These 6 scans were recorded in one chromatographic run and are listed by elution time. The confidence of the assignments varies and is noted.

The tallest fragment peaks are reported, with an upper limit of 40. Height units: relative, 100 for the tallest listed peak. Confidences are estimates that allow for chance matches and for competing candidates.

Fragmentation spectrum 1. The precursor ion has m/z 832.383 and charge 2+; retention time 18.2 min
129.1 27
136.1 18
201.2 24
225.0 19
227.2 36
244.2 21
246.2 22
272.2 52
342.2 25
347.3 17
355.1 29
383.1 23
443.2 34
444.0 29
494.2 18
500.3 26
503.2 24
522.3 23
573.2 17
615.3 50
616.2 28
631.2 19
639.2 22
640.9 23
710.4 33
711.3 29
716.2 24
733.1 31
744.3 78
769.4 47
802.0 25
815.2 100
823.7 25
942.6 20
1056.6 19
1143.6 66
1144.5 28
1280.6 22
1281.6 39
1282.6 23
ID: unidentified

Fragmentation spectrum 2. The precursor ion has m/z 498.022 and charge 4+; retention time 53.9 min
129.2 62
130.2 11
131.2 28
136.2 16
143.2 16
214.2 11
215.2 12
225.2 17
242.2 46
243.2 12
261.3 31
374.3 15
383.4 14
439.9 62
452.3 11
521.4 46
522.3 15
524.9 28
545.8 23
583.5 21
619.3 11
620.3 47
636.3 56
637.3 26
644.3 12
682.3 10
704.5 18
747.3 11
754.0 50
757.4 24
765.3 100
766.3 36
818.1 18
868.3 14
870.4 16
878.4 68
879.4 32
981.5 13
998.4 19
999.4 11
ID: none found

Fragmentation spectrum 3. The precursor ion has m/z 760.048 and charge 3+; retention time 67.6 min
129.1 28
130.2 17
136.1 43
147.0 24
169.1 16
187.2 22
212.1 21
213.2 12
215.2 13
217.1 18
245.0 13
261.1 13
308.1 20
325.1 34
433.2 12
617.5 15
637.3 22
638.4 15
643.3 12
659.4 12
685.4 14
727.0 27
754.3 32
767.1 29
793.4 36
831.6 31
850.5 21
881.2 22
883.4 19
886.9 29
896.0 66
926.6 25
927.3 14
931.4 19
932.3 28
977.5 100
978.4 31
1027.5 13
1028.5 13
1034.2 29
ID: NPLYEEIADVTIRTDDQSAK (90%)
Molecular formula: C97H156N26O37
Fragment matches: y_1 at 147.0 | y_4 at 433.2 | y_4^2 at 217.1 | y_11^2 at 617.5 | y_14^2 at 767.1 | y_15^2 at 831.6 | y_16^2 at 896.0 | y_17^2 at 977.5 | y_18^2 at 1034.2 | b_2 at 212.1 | b_3 at 325.1 | y_1-H2O at 129.1 | y_16-H2O^2 at 886.9 | b_3-NH3 at 308.1 | b_9-H2O at 1027.5 | b_9-NH3 at 1028.5 | precursor-H2O^3 at 754.3 | Imm-Y at 136.1

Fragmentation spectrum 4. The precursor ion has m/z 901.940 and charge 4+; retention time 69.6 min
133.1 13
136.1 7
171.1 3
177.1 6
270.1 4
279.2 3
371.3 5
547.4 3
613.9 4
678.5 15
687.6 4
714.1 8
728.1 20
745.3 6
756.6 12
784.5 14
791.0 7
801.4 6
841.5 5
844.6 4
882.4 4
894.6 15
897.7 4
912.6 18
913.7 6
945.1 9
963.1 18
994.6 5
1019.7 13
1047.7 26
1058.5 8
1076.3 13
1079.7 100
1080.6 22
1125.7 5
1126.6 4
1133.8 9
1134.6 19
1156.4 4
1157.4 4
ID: TSEDPRFHAGQEVLLTGWGVGENHWGGLAEQAR (90%)
Molecular formula: C158H234N48O50
Fragment matches: y_6 at 687.6 | y_8 at 801.4 | y_15^2 at 791.0 | y_17^2 at 912.6 | y_18^2 at 963.1 | y_19^2 at 1019.7 | y_20^2 at 1076.3 | y_21^2 at 1125.7 | y_29^3 at 1058.5 | b_12^2 at 678.5 | b_2-H2O at 171.1 | b_13^2 or b_20^3 at 728.1 | b_14^2 or y_8-NH3 at 784.5 | precursor-H2O^4 at 897.7

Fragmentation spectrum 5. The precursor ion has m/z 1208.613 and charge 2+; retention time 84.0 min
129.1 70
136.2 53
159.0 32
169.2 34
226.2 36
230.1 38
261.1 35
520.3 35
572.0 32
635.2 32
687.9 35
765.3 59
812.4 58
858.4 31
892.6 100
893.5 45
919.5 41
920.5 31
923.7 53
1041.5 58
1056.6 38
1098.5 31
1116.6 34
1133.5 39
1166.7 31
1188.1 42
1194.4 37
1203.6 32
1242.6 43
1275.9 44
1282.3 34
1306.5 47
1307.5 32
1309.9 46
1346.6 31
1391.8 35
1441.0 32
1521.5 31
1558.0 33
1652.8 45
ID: no reliable match

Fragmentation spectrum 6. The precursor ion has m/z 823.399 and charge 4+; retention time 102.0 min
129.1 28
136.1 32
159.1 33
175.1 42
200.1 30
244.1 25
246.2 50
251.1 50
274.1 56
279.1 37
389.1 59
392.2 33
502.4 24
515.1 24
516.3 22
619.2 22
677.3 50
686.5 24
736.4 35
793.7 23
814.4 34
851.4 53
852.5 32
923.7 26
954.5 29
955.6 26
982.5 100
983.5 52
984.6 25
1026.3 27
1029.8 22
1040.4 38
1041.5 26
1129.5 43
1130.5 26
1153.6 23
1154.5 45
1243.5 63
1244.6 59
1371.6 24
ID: no peptide assigned

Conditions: Proteins were subjected to digestion with trypsin. MS2 spectra: HCD, acquired on Orbitrap Fusion. Fragments were measured at unit resolution, so match them within 0.5 m/z.